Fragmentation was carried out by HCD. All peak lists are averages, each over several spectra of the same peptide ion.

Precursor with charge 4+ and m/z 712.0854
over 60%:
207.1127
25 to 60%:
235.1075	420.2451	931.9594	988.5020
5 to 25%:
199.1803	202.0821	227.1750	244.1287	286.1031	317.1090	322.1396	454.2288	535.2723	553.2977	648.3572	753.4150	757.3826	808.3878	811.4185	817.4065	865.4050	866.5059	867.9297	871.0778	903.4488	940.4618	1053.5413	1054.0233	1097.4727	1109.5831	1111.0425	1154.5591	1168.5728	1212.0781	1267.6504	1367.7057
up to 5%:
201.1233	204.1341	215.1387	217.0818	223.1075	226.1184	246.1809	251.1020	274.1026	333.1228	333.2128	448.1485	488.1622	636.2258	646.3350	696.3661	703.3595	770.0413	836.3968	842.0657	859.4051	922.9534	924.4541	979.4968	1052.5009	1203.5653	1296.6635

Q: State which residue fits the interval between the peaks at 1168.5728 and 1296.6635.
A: The step is 128.0907; lysine (K) has residue mass 128.0950 and matches it.

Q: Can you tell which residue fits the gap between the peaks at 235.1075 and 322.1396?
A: The step is 87.0321; serine (S) has residue mass 87.0320 and matches it.

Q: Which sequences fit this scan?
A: {"AYSTDSNMLGATHEAKDLEYLN(+0.98)SSVK": 0.99}

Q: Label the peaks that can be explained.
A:
a2: 207.1127
y17++: 931.9594
y18++: 988.5020
b2: 235.1075
y4: 420.2451
y5: 535.2723
y7: 811.4185
y19++: 1054.0233
y6: 648.3572
y8: 940.4618
y10: 1168.5728
y22++: 1212.0781
y21++: 1154.5591
y9: 1053.5413
y14++: 817.4065
y15++: 867.9297
y20++: 1111.0425
internal-KD: 244.1287
y16++: 903.4488
b3: 322.1396
internal-DSN: 317.1090
y22+++: 808.3878
y24+++: 871.0778
y12: 1367.7057
internal-SN: 202.0821
internal-TD: 217.0818
y17-H2O++: 922.9534
y11: 1296.6635
y3: 333.2128
internal-SNM: 333.1228
y18-H2O++: 979.4968
y23+++: 842.0657
y21+++: 770.0413
internal-DSNM: 448.1485
internal-YS: 251.1020
internal-YS-CO: 223.1075
y22-NH3++: 1203.5653
y2: 246.1809

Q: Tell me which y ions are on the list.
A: y2, y3, y4, y5, y6, y7, y8, y9, y10, y11, y12, y14, y15, y16, y17, y18, y19, y20, y21, y22, y23 and y24.

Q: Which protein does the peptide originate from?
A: Argininosuccinate synthase (argG, P0A6E4), residues 190 to 215.